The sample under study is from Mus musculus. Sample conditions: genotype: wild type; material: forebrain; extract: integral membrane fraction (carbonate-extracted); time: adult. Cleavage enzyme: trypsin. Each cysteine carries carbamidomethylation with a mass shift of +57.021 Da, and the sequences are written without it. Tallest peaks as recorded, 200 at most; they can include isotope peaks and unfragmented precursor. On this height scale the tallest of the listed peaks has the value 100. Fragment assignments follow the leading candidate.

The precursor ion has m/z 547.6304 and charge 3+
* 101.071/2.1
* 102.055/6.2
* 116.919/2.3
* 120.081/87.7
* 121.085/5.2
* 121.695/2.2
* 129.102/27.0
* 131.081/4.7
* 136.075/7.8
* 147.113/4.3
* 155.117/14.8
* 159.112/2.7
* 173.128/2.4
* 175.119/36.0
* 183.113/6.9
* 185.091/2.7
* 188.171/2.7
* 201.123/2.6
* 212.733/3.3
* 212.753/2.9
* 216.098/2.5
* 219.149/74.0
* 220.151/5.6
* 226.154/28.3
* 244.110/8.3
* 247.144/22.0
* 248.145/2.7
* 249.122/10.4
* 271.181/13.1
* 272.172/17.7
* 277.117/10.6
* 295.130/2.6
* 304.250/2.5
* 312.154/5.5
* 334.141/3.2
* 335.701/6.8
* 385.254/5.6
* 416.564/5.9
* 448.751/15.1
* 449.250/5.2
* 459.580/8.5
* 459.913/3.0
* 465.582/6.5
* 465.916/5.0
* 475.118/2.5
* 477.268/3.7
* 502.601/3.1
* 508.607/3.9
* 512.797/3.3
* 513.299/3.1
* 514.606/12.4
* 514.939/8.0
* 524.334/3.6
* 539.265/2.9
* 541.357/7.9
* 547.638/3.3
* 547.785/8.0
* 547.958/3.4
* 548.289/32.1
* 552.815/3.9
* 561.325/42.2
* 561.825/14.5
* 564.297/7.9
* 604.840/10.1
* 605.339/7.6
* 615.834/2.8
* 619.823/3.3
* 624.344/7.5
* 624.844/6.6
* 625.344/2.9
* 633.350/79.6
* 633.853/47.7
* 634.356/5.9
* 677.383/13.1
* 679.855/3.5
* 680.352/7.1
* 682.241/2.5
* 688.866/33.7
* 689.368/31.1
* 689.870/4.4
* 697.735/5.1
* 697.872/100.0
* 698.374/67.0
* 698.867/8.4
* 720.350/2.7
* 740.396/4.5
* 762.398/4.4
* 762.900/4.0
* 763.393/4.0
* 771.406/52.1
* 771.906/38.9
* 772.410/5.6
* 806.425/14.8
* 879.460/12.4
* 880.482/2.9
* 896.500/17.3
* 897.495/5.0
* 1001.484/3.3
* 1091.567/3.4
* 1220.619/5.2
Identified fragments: 102.055: imm. E, 120.081: imm. F, 121.085: imm. F+i, 175.119: y1, 185.091: internal SP, 219.149: a2, 220.151: a2+i, 226.154: internal PK, 247.144: b2, 248.145: b2+i, 249.122: internal FE-28, 271.181: y4^2, 277.117: internal FE, 334.141: internal FEG, 335.701: y5^2, 448.751: y7^2, 449.250: y7^2+i, 465.582: y12^3, 465.916: y12^3+i, 512.797: y8^2, 513.299: y8^2+i, 514.606: y13^3, 514.939: y13^3+i, 524.334: y4-17, 541.357: y4, 552.815: y9-17^2, 561.325: y9^2, 561.825: y9^2+i, 604.840: y10^2, 605.339: y10^2+i, 624.344: y11-18^2, 624.844: y11-18^2+i, 625.344: y11-18^2+2i, 633.350: y11^2, 633.853: y11^2+i, 634.356: y11^2+2i, 688.866: y12-18^2, 689.368: y12-18^2+i, 689.870: y12-18^2+2i, 697.872: y12^2, 698.374: y12^2+i, 762.398: y13-18^2, 762.900: y13-18^2+i, 771.406: y13^2, 771.906: y13^2+i, 772.410: y13^2+2i, 879.460: y7-17, 896.500: y7, 897.495: y7+i
Best candidate: VFEGSPKPEEPLRR [99%]
Mods: none; Elemental formula: C73H117N21O22; Monoisotopic mass: 1639.8682 Da; Precursor error: +0.7 ppm; Explained intensity: 76%; Backbone bonds with an ion: 10 of 13; Source protein: Neutral cholesterol ester hydrolase 1 (Nceh1, Q8BLF1); Residues: 94-107; Taxon: Mus musculus; Precursor neutral mass: 1639.869 Da